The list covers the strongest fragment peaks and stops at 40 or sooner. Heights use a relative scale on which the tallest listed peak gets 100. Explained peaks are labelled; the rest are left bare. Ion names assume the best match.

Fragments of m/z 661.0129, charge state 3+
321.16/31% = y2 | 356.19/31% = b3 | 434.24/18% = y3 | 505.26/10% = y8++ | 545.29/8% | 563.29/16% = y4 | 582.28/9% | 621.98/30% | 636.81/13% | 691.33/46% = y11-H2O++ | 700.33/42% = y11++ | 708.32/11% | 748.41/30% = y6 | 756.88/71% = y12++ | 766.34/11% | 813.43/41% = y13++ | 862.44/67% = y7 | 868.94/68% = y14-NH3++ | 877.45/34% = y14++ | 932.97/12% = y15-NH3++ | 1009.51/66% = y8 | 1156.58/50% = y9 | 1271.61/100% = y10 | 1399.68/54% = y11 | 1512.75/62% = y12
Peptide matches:
- VQQLLQDFFNGKELC(pam)K (moderate, 75%)
Precursor neutral mass: 1980.017 Da

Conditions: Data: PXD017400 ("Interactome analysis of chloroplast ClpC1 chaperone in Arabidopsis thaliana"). Sample source (organism): Arabidopsis thaliana. Sample conditions: material: rosette leaf, StrepTactin affinity eluate. Enzyme: trypsin. Instrument of acquisition: Q Exactive.